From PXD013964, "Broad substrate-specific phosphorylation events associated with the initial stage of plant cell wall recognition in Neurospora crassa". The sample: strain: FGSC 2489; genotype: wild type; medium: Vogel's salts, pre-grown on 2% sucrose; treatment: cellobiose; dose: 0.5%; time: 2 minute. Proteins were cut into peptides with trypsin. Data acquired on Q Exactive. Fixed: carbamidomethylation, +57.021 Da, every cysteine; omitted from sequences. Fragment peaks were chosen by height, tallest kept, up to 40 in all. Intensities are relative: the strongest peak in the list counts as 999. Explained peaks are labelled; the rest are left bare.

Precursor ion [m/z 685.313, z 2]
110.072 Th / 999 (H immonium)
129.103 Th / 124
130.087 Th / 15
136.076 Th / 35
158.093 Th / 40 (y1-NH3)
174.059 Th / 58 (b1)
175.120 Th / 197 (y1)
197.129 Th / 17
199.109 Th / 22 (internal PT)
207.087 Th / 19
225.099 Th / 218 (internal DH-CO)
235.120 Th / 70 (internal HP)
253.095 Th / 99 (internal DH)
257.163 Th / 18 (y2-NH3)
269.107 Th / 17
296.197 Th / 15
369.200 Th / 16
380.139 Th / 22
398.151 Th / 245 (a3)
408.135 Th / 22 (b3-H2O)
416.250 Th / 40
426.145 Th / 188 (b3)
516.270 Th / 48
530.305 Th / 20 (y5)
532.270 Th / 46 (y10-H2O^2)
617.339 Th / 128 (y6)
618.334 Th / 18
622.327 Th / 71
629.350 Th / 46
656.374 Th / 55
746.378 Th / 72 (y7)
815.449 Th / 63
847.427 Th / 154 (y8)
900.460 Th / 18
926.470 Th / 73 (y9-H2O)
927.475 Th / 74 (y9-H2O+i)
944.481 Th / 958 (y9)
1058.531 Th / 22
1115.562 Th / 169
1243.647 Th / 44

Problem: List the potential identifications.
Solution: (+42.01)-MDHPTESGAQVR, probability 99%